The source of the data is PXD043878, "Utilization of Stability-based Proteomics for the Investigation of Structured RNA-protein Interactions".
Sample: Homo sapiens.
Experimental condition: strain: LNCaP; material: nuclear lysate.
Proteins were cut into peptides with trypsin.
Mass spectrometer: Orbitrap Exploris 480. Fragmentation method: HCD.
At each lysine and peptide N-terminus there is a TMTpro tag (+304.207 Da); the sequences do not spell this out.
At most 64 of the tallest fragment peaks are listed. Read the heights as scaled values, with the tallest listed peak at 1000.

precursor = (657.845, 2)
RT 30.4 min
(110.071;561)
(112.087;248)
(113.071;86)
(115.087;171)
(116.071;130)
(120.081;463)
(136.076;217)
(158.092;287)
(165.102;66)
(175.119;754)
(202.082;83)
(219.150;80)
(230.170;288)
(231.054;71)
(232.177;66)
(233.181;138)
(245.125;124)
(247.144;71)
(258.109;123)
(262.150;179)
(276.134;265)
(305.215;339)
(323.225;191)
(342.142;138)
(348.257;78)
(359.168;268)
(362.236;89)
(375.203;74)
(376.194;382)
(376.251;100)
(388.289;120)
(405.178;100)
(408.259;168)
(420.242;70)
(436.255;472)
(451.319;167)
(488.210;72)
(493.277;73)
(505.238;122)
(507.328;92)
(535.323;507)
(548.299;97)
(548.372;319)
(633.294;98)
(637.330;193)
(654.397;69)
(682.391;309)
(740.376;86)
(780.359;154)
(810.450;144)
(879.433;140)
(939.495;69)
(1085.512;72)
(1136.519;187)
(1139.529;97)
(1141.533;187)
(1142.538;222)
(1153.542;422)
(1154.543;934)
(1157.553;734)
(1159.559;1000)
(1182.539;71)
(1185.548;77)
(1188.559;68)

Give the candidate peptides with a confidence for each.
- MVFQENSR: very strong, 99%

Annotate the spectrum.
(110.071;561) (unknown)
(112.087;248) (immonium R-NH3)
(113.071;86) (unknown)
(115.087;171) (unknown)
(116.071;130) (unknown)
(120.081;463) (immonium F)
(136.076;217) (unknown)
(158.092;287) (y1-NH3)
(165.102;66) (unknown)
(175.119;754) (y1)
(202.082;83) (unknown)
(219.150;80) (unknown)
(230.170;288) (unknown)
(231.054;71) (unknown)
(232.177;66) (unknown)
(233.181;138) (unknown)
(245.125;124) (y2-NH3)
(247.144;71) (unknown)
(258.109;123) (unknown)
(262.150;179) (y2)
(276.134;265) (unknown)
(305.215;339) (cleaved tag)
(323.225;191) (unknown)
(342.142;138) (unknown)
(348.257;78) (unknown)
(359.168;268) (y3-NH3)
(362.236;89) (unknown)
(375.203;74) (int VFQ)
(376.194;382) (y3)
(376.251;100) (unknown)
(388.289;120) (unknown)
(405.178;100) (int FQE)
(408.259;168) (a1)
(420.242;70) (unknown)
(436.255;472) (b1)
(451.319;167) (unknown)
(488.210;72) (y4-NH3)
(493.277;73) (unknown)
(505.238;122) (y4)
(507.328;92) (a2)
(535.323;507) (b2)
(548.299;97) (unknown)
(548.372;319) (unknown)
(633.294;98) (y5)
(637.330;193) (unknown)
(654.397;69) (a3)
(682.391;309) (b3)
(740.376;86) (unknown)
(780.359;154) (y6)
(810.450;144) (b4)
(879.433;140) (y7)
(939.495;69) (b5)
(1085.512;72) (unknown)
(1136.519;187) (unknown)
(1139.529;97) (unknown)
(1141.533;187) (unknown)
(1142.538;222) (unknown)
(1153.542;422) (unknown)
(1154.543;934) (unknown)
(1157.553;734) (unknown)
(1159.559;1000) (unknown)
(1182.539;71) (unknown)
(1185.548;77) (unknown)
(1188.559;68) (unknown)